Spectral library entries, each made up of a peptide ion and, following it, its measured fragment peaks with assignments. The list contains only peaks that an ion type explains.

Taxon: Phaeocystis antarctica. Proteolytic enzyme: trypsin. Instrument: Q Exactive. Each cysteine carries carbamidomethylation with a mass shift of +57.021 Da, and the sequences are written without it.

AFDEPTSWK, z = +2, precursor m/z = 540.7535
m/z=84.045 intensity=18.0 id=immonium E-18
m/z=84.081 intensity=41.2 id=immonium K-17
m/z=88.039 intensity=4.0 id=immonium D
m/z=102.055 intensity=20.6 id=immonium E
m/z=120.081 intensity=100.0 id=immonium F
m/z=129.102 intensity=53.8 id=y1-18
m/z=130.086 intensity=19.7 id=y1-17
m/z=147.112 intensity=39.8 id=y1
m/z=159.091 intensity=5.0 id=immonium W
m/z=191.117 intensity=42.7 id=a2
m/z=219.111 intensity=10.7 id=b2
m/z=333.190 intensity=4.7 id=y2
m/z=334.139 intensity=5.3 id=b3
m/z=618.320 intensity=18.2 id=y5
m/z=747.367 intensity=3.4 id=y6
m/z=862.388 intensity=9.3 id=y7
Confidence in the match: 95%

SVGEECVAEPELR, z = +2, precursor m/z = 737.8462
m/z=102.055 intensity=8.2 id=immonium E
m/z=159.112 intensity=100.0 id=a2
m/z=169.059 intensity=9.3 id=internal GE-18
m/z=175.118 intensity=39.9 id=y1
m/z=187.071 intensity=14.3 id=internal GE
m/z=187.107 intensity=54.0 id=b2
m/z=226.118 intensity=12.1 id=b3-18
m/z=244.128 intensity=12.1 id=b3
m/z=288.202 intensity=37.5 id=y2
m/z=331.141 intensity=11.2 id=internal CVA
m/z=514.295 intensity=37.9 id=y4
m/z=714.370 intensity=47.5 id=y6
m/z=813.436 intensity=10.4 id=y7
m/z=1288.589 intensity=11.3 id=y11
Confidence in the match: 99%

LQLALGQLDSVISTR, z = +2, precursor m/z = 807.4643
m/z=143.117 intensity=20.9 id=internal LG-28
m/z=157.133 intensity=6.9 id=internal LA-28
m/z=171.113 intensity=21.9 id=internal LG
m/z=175.119 intensity=38.6 id=y1
m/z=183.112 intensity=13.2 id=internal IS-18
m/z=185.128 intensity=17.8 id=internal LA
m/z=201.123 intensity=20.6 id=internal IS
m/z=203.066 intensity=6.8 id=internal DS
m/z=225.122 intensity=15.6 id=b2-17
m/z=229.117 intensity=12.2 id=internal LD
m/z=242.149 intensity=100.0 id=b2
m/z=313.187 intensity=16.1 id=internal QLA
m/z=316.150 intensity=12.1 id=internal LDS
m/z=355.233 intensity=41.4 id=b3
m/z=363.198 intensity=18.3 id=y3
m/z=426.268 intensity=12.9 id=b4
m/z=476.280 intensity=5.9 id=y4
m/z=662.384 intensity=34.1 id=y6
m/z=777.413 intensity=26.1 id=y7
m/z=890.490 intensity=23.2 id=y8
m/z=1018.550 intensity=24.1 id=y9
m/z=1075.569 intensity=76.0 id=y10
m/z=1188.644 intensity=43.9 id=y11
m/z=1259.687 intensity=40.0 id=y12
m/z=1372.782 intensity=27.3 id=y13
Confidence in the match: 99%

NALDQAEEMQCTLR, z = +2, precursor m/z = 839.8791
m/z=157.133 intensity=4.0 id=internal AL-28
m/z=158.092 intensity=54.9 id=a2
m/z=173.092 intensity=3.7 id=internal AE-28
m/z=175.118 intensity=29.2 id=y1
m/z=185.128 intensity=3.7 id=internal AL
m/z=186.087 intensity=78.6 id=b2
m/z=200.103 intensity=4.5 id=internal QA
m/z=201.086 intensity=5.4 id=internal AE
m/z=201.123 intensity=6.2 id=internal LD-28
m/z=215.138 intensity=4.4 id=internal TL
m/z=229.119 intensity=14.7 id=internal LD
m/z=241.081 intensity=6.6 id=internal EE-18
m/z=244.092 intensity=16.3 id=internal DQ
m/z=259.092 intensity=4.4 id=internal EE
m/z=271.175 intensity=4.5 id=a3
m/z=281.161 intensity=11.5 id=b3-18
m/z=282.143 intensity=18.9 id=b3-17
m/z=288.203 intensity=14.5 id=y2
m/z=299.171 intensity=57.0 id=b3
m/z=315.127 intensity=4.1 id=internal DQA
m/z=357.174 intensity=11.7 id=internal LDQ
m/z=389.251 intensity=19.7 id=y3
m/z=397.169 intensity=5.9 id=b4-17
m/z=414.195 intensity=17.1 id=b4
m/z=549.279 intensity=34.5 id=y4
m/z=613.294 intensity=7.7 id=b6
m/z=624.282 intensity=5.2 id=y10-18^2
m/z=677.337 intensity=33.0 id=y5
m/z=808.378 intensity=50.3 id=y6
m/z=937.418 intensity=57.2 id=y7
m/z=1066.465 intensity=93.9 id=y8
m/z=1137.499 intensity=100.0 id=y9
m/z=1247.548 intensity=7.2 id=y10-18
m/z=1248.529 intensity=29.9 id=y10-17
m/z=1265.558 intensity=45.0 id=y10
m/z=1363.567 intensity=7.6 id=y11-17
m/z=1380.582 intensity=96.9 id=y11
m/z=1493.669 intensity=20.1 id=y12
Confidence in the match: 99%

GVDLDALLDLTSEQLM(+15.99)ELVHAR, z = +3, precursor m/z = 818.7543
m/z=175.118 intensity=19.4 id=y1
m/z=185.128 intensity=8.6 id=internal AL
m/z=187.071 intensity=13.2 id=internal DA
m/z=201.123 intensity=51.8 id=internal DL-28
m/z=215.102 intensity=8.4 id=internal VD
m/z=215.138 intensity=7.2 id=internal LT
m/z=229.118 intensity=41.8 id=internal DL
m/z=246.155 intensity=31.2 id=y2
m/z=272.123 intensity=100.0 id=b3
m/z=300.154 intensity=45.5 id=internal LDA
m/z=312.155 intensity=8.3 id=internal DLT-18
m/z=330.166 intensity=10.9 id=internal DLT
m/z=342.202 intensity=26.7 id=internal LLD
m/z=344.144 intensity=37.5 id=internal DLD
m/z=357.212 intensity=12.2 id=a4
m/z=383.214 intensity=86.6 id=y3
m/z=385.207 intensity=10.7 id=b4
m/z=413.240 intensity=25.2 id=internal LDAL
m/z=415.182 intensity=33.8 id=internal DLDA
m/z=482.283 intensity=44.1 id=y4
m/z=571.272 intensity=9.4 id=b6
m/z=595.370 intensity=21.2 id=y5
m/z=664.833 intensity=10.8 id=y11^2
m/z=684.348 intensity=7.8 id=b7
m/z=715.356 intensity=11.5 id=y12^2
m/z=724.406 intensity=21.1 id=y6
m/z=763.386 intensity=4.1 id=y13-17^2
m/z=771.901 intensity=14.6 id=y13^2
m/z=797.418 intensity=7.8 id=y14-64^2
m/z=807.443 intensity=24.3 id=y7-64
m/z=829.410 intensity=18.7 id=y14^2
m/z=871.439 intensity=22.5 id=y7
m/z=885.959 intensity=17.9 id=y15^2
m/z=886.460 intensity=22.2 id=y15^2 13C
m/z=920.524 intensity=20.4 id=y8-64
m/z=942.496 intensity=9.4 id=y16^2
m/z=942.993 intensity=13.8 id=y16^2 13C
m/z=984.529 intensity=21.4 id=y8
m/z=1035.521 intensity=10.5 id=y18^2
m/z=1048.584 intensity=19.5 id=y9-64
m/z=1112.583 intensity=21.8 id=y9
m/z=1177.633 intensity=17.1 id=y10-64
m/z=1241.640 intensity=12.4 id=y10
m/z=1264.665 intensity=32.4 id=y11-64
m/z=1328.659 intensity=32.4 id=y11
m/z=1365.710 intensity=28.7 id=y12-64
m/z=1429.708 intensity=34.0 id=y12
m/z=1542.786 intensity=7.2 id=y13
m/z=1593.816 intensity=17.0 id=y14-64
m/z=1657.809 intensity=14.1 id=y14
Confidence in the match: 99%

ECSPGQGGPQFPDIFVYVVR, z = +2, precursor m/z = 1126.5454
m/z=155.082 intensity=4.1 id=internal PG
m/z=175.118 intensity=21.0 id=y1
m/z=212.103 intensity=5.1 id=internal GGP
m/z=213.086 intensity=4.4 id=internal PD
m/z=226.119 intensity=13.5 id=internal PQ
m/z=242.111 intensity=3.9 id=internal SPG
m/z=274.185 intensity=11.9 id=y2
m/z=283.139 intensity=34.2 id=internal PGQ
m/z=340.159 intensity=5.1 id=internal PGQG
m/z=370.170 intensity=5.1 id=internal SPGQ
m/z=373.253 intensity=7.9 id=y3
m/z=536.318 intensity=13.5 id=y4
m/z=782.452 intensity=14.2 id=y6
m/z=895.540 intensity=19.9 id=y7
m/z=929.977 intensity=6.6 id=y17-17^2
m/z=930.485 intensity=14.5 id=y17-17^2 13C
m/z=938.488 intensity=46.9 id=y17^2
m/z=982.018 intensity=5.2 id=y18^2
m/z=1107.619 intensity=100.0 id=y9
m/z=1254.692 intensity=29.3 id=y10
m/z=1479.803 intensity=40.1 id=y12
m/z=1536.814 intensity=22.6 id=y13
m/z=1593.841 intensity=49.6 id=y14
Confidence in the match: 99%